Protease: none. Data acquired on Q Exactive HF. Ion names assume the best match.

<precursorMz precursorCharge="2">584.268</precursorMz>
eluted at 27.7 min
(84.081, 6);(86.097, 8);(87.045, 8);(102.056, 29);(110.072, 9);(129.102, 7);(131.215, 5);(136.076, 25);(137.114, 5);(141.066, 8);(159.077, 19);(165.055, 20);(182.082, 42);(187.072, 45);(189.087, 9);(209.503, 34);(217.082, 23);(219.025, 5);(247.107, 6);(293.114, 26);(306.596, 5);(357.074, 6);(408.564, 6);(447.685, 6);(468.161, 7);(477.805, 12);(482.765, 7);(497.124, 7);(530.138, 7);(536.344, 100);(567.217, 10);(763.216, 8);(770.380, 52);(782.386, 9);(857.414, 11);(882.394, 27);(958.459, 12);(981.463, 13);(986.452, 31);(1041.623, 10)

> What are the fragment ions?
- 182.082: y1
- 882.394: y7
- 981.463: y8
- 187.072: b2
- 770.380: b7
- 857.414: b8
- 986.452: b9
- 293.114: y2-H2O
- 159.077: a2
- 958.459: a9
- 189.087: SE-CO internal
- 217.082: SE internal
- 102.056: Imm-E
- 136.076: Imm-Y

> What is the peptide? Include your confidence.
GEVERAQSEY (prob. 0.99)

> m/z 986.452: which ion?
The ion b9 gives the peak at m/z 986.452; it corresponds to the first 9 residues (GEVERAQSE), charge 1+.

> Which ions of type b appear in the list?
b2, b7, b8 and b9.